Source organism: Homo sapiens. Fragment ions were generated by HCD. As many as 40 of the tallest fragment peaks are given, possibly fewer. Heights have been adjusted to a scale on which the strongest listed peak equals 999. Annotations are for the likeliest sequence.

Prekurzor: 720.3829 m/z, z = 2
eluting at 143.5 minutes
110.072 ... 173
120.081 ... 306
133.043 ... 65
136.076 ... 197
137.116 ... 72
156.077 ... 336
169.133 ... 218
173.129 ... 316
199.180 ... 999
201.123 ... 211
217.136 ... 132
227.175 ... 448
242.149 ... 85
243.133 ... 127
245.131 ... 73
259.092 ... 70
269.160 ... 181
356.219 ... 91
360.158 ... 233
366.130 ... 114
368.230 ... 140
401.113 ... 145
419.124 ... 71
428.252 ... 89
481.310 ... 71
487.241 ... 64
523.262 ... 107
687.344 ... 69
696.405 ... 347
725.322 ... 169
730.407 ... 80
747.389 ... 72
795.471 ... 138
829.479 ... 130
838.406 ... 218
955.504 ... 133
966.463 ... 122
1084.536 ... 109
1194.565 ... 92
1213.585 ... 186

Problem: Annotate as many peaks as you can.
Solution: y1 156.077, y2 269.160, y3 368.230, y4 481.310, y6 696.405, y7 795.471, y8 955.504, y9 1084.536, y10 1213.585, b2 227.175, b3 356.219, a2 199.180, QI internal 242.149, IE internal 243.133, EE internal 259.092, EEC[+57.0215]-H2O internal 401.113, EEC[+57.0215] internal 419.124, VSQI internal 428.252, imm. H 110.072, imm. C(cam) 133.043

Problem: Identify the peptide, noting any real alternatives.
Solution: IIEEC[+57.0215]VSQIVLH
Match confidence: 0.99
Competing matches: nothing close

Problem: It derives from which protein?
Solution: Protein diaphanous homolog 2 (DIAPH2, O60879), residues 448 to 459.

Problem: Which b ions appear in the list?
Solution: b2 and b3.

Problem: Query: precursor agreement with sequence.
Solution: Against the calculated m/z of 720.3818, the error is +1.6 ppm.